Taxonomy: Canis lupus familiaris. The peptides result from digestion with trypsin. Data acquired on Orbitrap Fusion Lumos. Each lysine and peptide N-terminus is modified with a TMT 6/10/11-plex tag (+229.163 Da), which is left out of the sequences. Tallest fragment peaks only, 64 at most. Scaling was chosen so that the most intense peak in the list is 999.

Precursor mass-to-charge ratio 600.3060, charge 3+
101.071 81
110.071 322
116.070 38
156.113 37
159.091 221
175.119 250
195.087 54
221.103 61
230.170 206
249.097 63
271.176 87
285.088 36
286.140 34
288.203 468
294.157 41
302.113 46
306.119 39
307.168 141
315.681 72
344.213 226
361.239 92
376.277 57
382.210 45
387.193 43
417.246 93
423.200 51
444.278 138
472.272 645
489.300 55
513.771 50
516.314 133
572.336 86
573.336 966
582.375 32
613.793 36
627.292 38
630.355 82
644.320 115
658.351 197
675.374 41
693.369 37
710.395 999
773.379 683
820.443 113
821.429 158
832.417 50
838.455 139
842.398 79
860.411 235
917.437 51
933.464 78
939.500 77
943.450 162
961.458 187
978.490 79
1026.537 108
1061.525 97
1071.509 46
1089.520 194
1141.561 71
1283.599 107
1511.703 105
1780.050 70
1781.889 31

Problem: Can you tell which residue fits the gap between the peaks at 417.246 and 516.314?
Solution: gap=99.068; residue=valine (V); residue mass=99.068

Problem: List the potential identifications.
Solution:
1) NQWDSTQHGVELR: 99%

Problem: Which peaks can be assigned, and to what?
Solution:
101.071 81 immonium Q
110.071 322 immonium H
116.070 38 unassigned
156.113 37 unassigned
159.091 221 immonium W
175.119 250 y1
195.087 54 internal HG
221.103 61 unassigned
230.170 206 cleaved tag
249.097 63 unassigned
271.176 87 y2-NH3
285.088 36 unassigned
286.140 34 internal GVE
288.203 468 y2
294.157 41 internal HGV
302.113 46 internal WD
306.119 39 unassigned
307.168 141 unassigned
315.681 72 unassigned
344.213 226 b1
361.239 92 unassigned
376.277 57 unassigned
382.210 45 unassigned
387.193 43 unassigned
417.246 93 y3
423.200 51 internal HGVE
444.278 138 a2
472.272 645 b2
489.300 55 unassigned
513.771 50 y9^2
516.314 133 y4
572.336 86 unassigned
573.336 966 y5
582.375 32 unassigned
613.793 36 b8^2
627.292 38 unassigned
630.355 82 a3
644.320 115 unassigned
658.351 197 b3
675.374 41 unassigned
693.369 37 y6-NH3
710.395 999 y6
773.379 683 b4
820.443 113 y7-H2O
821.429 158 y7-NH3
832.417 50 a5
838.455 139 y7
842.398 79 b5-H2O
860.411 235 b5
917.437 51 unassigned
933.464 78 a6
939.500 77 y8
943.450 162 b6-H2O
961.458 187 b6
978.490 79 unassigned
1026.537 108 y9
1061.525 97 a7
1071.509 46 b7-H2O
1089.520 194 b7
1141.561 71 y10
1283.599 107 b9
1511.703 105 b11
1780.050 70 unassigned
1781.889 31 unassigned

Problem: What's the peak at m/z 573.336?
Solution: The peak at m/z 573.336 comes from y5, that is, the last 5 residues (GVELR), charge 1+.

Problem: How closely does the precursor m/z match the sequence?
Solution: The expected m/z is 600.3060, making the error 0.0 ppm.